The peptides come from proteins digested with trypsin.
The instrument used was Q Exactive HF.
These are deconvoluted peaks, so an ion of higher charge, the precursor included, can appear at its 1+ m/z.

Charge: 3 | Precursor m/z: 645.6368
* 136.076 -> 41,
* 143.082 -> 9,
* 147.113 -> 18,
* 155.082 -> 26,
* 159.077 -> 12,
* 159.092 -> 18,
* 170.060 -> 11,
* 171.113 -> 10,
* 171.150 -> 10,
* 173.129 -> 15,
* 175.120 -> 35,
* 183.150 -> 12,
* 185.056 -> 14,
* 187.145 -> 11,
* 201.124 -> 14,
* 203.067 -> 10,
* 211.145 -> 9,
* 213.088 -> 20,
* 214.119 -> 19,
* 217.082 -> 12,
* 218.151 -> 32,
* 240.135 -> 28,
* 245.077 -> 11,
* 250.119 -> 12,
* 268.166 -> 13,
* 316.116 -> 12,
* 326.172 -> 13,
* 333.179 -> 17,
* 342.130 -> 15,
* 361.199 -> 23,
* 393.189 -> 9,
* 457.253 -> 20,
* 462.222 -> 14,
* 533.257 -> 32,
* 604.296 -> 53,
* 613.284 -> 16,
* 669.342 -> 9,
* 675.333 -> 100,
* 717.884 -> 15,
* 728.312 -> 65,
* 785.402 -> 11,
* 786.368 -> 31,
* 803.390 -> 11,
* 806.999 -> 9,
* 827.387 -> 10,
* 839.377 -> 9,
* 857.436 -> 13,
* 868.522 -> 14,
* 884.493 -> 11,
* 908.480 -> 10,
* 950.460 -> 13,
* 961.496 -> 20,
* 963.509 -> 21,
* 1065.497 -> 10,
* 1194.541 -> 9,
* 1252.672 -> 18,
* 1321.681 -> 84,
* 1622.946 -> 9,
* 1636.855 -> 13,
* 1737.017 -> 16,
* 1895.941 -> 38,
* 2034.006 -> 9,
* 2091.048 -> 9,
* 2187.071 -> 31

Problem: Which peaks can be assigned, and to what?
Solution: 147.113 y1 | 218.151 y2 | 333.179 y3 | 462.222 y4 | 533.257 y5 | 604.296 y6 | 675.333 y7 | 803.390 y8 | 950.460 y9 | 1065.497 y10 | 1194.541 y11 | 839.377 y16++ | 159.077 b2 | 201.124 y2-NH3 | 786.368 y8-NH3 | 393.189 y8-H2O++ | 240.135 b3-H2O | 214.119 internal AAA | 268.166 internal PGL | 316.116 internal AED | 613.284 internal PGLSEE

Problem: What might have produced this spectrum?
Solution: ASVPGLSEEDFQAAAEDAK
Confidence: almost certain, 99%